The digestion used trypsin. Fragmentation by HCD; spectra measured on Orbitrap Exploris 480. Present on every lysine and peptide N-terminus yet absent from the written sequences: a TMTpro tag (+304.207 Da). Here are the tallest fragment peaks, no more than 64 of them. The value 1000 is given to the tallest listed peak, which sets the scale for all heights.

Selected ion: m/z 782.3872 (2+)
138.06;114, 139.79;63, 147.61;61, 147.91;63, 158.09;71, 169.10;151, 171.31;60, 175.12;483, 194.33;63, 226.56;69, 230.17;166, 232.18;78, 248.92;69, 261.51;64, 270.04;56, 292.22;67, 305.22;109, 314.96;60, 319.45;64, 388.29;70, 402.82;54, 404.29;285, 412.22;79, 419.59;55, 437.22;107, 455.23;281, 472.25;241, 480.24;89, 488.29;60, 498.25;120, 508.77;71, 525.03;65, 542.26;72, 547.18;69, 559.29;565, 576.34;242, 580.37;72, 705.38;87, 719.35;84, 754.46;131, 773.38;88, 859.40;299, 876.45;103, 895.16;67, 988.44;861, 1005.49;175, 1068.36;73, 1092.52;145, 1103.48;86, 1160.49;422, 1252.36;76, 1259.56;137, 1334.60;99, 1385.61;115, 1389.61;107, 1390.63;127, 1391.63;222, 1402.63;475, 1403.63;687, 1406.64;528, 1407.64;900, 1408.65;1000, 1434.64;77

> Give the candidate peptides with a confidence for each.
{"VGDEGNESPAER": 0.99}

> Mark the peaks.
158.09: y1-NH3
175.12: y1
305.22: cleaved tag
404.29: b1
455.23: y4-NH3
472.25: y4
542.26: y5-NH3
559.29: y5
576.34: b3
705.38: b4
773.38: p-H2O(2+)
859.40: y8
876.45: b6
988.44: y9
1005.49: b7
1092.52: b8
1160.49: y11

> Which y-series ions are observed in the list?
y1, y4, y5, y8, y9 and y11.